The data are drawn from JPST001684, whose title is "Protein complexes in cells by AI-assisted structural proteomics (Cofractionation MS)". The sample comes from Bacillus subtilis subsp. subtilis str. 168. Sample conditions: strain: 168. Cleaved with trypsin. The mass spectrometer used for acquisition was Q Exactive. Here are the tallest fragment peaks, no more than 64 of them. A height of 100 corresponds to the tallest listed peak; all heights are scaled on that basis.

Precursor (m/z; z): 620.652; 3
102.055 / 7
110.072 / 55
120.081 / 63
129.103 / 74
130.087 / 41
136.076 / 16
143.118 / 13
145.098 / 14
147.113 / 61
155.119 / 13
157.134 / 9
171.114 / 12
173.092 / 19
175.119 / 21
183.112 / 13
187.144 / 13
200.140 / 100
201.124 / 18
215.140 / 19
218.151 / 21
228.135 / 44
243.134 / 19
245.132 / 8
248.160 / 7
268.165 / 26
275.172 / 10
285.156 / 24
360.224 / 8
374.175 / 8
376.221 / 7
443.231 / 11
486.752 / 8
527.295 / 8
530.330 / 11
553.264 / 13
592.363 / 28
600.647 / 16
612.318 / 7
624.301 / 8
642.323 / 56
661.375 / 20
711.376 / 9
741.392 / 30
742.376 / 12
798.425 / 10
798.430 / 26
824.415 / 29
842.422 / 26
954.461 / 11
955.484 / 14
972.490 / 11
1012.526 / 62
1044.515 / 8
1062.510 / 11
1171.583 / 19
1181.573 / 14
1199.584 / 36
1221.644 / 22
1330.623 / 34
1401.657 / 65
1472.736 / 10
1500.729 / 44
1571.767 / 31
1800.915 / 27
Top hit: RIAADDVFSSHMAVAAAK - confident, 99%
Modified residues: none
Theoretical neutral mass: 1858.9360 Da
Source protein: Beta-ketoacyl-[acyl-carrier-protein] synthase III 1 (fabHA, O34746)
Location: 43-60
Organism: Bacillus subtilis
Neutral mass: 1858.934 Da
Annotation: immonium H = 110.072, immonium F = 120.081, y1-H2O = 129.103, y1-NH3 = 130.087, internal-AV-CO = 143.118, y3(2+) = 145.098, y1 = 147.113, internal-AV = 171.114, y2-H2O = 200.140, y2-NH3 = 201.124, y2 = 218.151, y4 = 360.224, y9(2+) = 443.231, y10(2+) = 486.752, b5 = 527.295, y6 = 530.330, b6 = 642.323, y7 = 661.375, b7 = 741.392, y8 = 798.430, y10 = 972.490, b10-H2O = 1044.515, a11 = 1171.583, b11-H2O = 1181.573, b11 = 1199.584, b12 = 1330.623, b13 = 1401.657, a14 = 1472.736, b14 = 1500.729, b15 = 1571.767